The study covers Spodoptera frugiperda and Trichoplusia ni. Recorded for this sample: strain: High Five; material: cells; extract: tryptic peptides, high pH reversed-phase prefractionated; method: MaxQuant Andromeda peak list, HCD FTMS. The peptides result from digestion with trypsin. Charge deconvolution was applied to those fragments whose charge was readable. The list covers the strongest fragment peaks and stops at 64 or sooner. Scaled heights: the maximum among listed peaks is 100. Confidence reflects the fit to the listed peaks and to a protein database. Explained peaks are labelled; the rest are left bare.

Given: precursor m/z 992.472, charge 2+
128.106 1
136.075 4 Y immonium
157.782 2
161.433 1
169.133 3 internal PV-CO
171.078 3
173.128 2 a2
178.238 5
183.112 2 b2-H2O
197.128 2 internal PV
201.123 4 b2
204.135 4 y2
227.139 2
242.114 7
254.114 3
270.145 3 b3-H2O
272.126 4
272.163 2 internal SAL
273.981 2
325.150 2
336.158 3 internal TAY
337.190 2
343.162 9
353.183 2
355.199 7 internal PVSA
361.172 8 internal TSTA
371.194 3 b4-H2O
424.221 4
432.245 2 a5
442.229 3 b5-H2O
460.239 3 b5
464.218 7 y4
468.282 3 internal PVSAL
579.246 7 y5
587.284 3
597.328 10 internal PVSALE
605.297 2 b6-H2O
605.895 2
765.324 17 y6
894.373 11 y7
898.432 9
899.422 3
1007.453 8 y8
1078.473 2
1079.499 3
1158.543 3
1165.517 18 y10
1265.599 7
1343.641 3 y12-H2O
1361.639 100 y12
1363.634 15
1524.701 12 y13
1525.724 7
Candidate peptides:
1) VTSTAYPVSALEWDMEGK: very strong, 99%
Intensity explained: 71% | Bonds covered: 10 of 17 | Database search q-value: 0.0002 | Neutral mass: 1982.929 Da